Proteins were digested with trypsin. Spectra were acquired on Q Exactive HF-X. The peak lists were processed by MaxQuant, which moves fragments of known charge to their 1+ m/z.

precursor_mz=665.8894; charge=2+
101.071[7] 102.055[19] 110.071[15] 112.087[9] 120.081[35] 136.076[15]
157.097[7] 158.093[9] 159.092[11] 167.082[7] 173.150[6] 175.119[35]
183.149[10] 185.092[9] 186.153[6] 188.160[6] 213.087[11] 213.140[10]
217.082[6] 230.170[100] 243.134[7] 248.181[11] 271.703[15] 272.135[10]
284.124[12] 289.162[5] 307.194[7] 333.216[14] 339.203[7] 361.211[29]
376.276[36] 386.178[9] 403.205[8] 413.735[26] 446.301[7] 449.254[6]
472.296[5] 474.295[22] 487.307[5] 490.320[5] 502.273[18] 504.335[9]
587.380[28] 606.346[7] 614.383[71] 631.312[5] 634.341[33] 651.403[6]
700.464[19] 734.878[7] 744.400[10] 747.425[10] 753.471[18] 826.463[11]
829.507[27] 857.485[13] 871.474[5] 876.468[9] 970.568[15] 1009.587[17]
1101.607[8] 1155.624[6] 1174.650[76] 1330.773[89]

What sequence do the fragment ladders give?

Since the precursor at m/z 665.8894 has charge 2+, its neutral mass is 1329.764 Da.

Take water plus a proton (19.018) as the start and read the y series from the C-terminus:
y1 175.119: +156.101 = R
y2 289.162: +114.043 = N
y3 403.205: +114.043 = N
y4 502.273: +99.068 = V
y5 631.312: +129.039 = E
y6 744.400: +113.088 = L/I
y7 857.485: +113.085 = L/I
y8 970.568: +113.083 = L/I
From the last y ion up to MH+: 360.20 = M with the terminal +229.16

Here is the b series, read from the N-terminus and starting from a proton (1.007):
b1 361.211: +360.204 = M with the terminal +229.16
b2 474.295: +113.084 = L/I
b3 587.380: +113.085 = L/I
b4 700.464: +113.084 = L/I
b5 829.507: +129.043 = E

This spectrum was matched to (+229.16)-MILLEVNNR, which has a computed mass of 1329.764 Da. These steps cannot tell L from I.

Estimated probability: 99%
Marked peaks: 175.119: y1, 289.162: y2, 403.205: y3, 502.273: y4, 631.312: y5, 744.400: y6, 857.485: y7, 970.568: y8, 361.211: b1, 474.295: b2, 587.380: b3, 700.464: b4, 829.507: b5, 158.093: y1-NH3, 272.135: y2-NH3, 386.178: y3-NH3, 333.216: a1, 446.301: a2, 1330.773: precursor, 102.055: E immonium, 112.087: R-NH3 immonium, 230.170: tag ion